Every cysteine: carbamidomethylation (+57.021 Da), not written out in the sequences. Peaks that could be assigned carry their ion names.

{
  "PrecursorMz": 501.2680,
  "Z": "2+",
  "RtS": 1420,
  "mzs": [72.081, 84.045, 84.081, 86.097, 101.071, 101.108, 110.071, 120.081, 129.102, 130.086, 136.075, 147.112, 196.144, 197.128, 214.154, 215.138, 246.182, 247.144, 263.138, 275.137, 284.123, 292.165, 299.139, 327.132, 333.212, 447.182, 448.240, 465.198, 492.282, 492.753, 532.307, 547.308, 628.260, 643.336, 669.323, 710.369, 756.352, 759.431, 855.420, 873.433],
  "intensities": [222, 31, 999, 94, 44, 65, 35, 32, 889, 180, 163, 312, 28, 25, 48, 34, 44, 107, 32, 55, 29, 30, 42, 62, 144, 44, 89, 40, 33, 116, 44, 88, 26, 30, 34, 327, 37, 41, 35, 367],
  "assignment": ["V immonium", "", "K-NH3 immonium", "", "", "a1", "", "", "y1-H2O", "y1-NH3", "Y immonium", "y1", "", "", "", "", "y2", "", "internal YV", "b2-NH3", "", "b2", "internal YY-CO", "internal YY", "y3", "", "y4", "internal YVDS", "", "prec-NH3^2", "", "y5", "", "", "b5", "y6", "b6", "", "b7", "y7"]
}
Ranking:
1. KYYVDSVK (secure)
Molecular formula: C47H72N10O14; Theoretical neutral mass: 1000.5229 Da; Precursor mass error: -1.5 ppm; Matched intensity: 86%; Bonds covered: 7 of 7; Source protein: Immunoglobulin heavy variable 3-7 (IGHV3-7, P01780); Location: 77-84; Taxon: Homo sapiens; Precursor neutral mass: 1000.521 Da; Residues whose order the peaks leave open: none

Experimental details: The biological source of the sample is Homo sapiens. Recorded for this sample: material: serum antibodies; clinical group: pemphigus; extract: desmoglein affinity column unbound fraction; method: LC-MS/MS, Q Exactive Plus. MS2 fragmentation method: HCD.